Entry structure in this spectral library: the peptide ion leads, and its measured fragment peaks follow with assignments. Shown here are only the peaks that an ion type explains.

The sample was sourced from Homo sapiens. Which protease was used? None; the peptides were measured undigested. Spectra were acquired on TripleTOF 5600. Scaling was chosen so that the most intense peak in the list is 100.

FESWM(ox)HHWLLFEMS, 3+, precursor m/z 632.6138
106.053 19 y1
237.097 11 y2
249.126 12 a2
277.114 21 b2
579.228 5 b8^2
635.783 29 b9^2
697.273 5 b5
721.385 8 y6-H2O
821.344 11 b12-H2O^2
907.399 6 b7-CH4SO
971.372 20 b7
1093.490 6 b8-CH4SO
1270.575 9 b9
1383.677 68 b10
1530.738 29 b11
1659.729 100 b12
1790.806 27 b13
Probability correct: 0.98

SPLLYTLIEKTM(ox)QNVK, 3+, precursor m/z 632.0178
129.101 22 y1-H2O
147.109 7 y1
157.094 15 a2
280.167 13 b3-H2O
298.179 37 b3
383.268 6 a4
411.259 12 b4
660.860 15 y11^2
672.365 15 y6-CH4SO
675.360 7 b6
736.368 19 y6
742.383 15 y12^2
770.437 9 b7-H2O
798.933 15 y13^2
864.472 16 y7
929.501 19 y8-CH4SO
975.521 11 y8-H2O
993.512 14 y8
1106.586 6 y9
1141.656 7 b10-NH3
1320.688 8 y11
1483.782 37 y12
1596.883 30 y13
1709.952 17 y14
1806.974 16 y15
1894.049 100 prec
Probability correct: 0.99

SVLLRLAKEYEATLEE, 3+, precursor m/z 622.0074
148.056 20 y1
259.095 75 y2-H2O
341.234 13 int RLA
390.184 13 y3
413.264 13 b4
415.218 16 int EATL
562.281 20 y5
569.368 20 b5
682.462 14 b6
753.496 100 b7
858.968 65 b15^2
859.484 22 b15^2 isotope
1373.784 40 b12
1456.838 57 b13-H2O
1474.821 8 b13
1587.932 93 b14
Probability correct: 0.99